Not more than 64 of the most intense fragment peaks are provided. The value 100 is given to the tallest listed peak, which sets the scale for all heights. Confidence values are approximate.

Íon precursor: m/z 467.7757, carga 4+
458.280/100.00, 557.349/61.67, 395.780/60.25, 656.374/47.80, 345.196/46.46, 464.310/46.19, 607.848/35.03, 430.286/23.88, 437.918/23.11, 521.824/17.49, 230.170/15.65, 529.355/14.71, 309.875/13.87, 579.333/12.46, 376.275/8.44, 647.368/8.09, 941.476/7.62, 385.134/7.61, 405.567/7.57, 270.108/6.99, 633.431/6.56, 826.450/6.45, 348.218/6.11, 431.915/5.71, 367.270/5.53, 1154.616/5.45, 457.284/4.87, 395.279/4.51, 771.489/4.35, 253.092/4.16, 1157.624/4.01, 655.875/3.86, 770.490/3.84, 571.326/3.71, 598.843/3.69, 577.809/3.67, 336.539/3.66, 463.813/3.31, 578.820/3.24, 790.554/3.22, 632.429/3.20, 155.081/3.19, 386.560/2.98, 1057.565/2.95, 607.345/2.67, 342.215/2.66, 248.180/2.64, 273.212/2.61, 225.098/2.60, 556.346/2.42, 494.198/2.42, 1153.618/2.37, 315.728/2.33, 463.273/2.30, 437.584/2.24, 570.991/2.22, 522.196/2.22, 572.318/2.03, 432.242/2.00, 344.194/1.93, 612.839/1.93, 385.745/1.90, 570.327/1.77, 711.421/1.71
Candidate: (+229.16)-DLVPGDDHGK(+229.16)K(+229.16)
Match confidence: very high, 99%
Elemental formula: C74[13C]12H141N18[15N]3O24 | Mass error: -1.9 ppm | Intensity explained: 86% | Bonds covered: 10 of 10 | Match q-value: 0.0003
Fragment annotation: 376.275 -> y1, 367.270 -> y2²⁺, 790.554 -> y3, 395.780 -> y3²⁺, 464.310 -> y4²⁺, 309.875 -> y4³⁺, 521.824 -> y5²⁺, 348.218 -> y5³⁺, 579.333 -> y6²⁺, 386.560 -> y6³⁺, 607.848 -> y7²⁺, 405.567 -> y7³⁺, 656.374 -> y8²⁺, 437.918 -> y8³⁺, 345.196 -> b1, 458.280 -> b2, 557.349 -> b3, 711.421 -> b5, 826.450 -> b6, 941.476 -> b7, 570.327 -> y6-H2O²⁺, 598.843 -> y7-H2O²⁺, 647.368 -> y8-H2O²⁺, 430.286 -> a2, 529.355 -> a3, 463.273 -> prec-H2O⁴⁺, 155.081 -> internal PG, 225.098 -> internal DH-CO, 253.092 -> internal DH, 270.108 -> internal PGD, 385.134 -> internal PGDD, 522.196 -> internal PGDDH, 230.170 -> whole tag

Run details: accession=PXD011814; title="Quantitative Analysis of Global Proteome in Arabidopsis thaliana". Taxonomy: Arabidopsis thaliana. The sample: material: seedling. Protein cleavage by trypsin. The peptide ions were fragmented by HCD; the mass spectrometer was Q Exactive.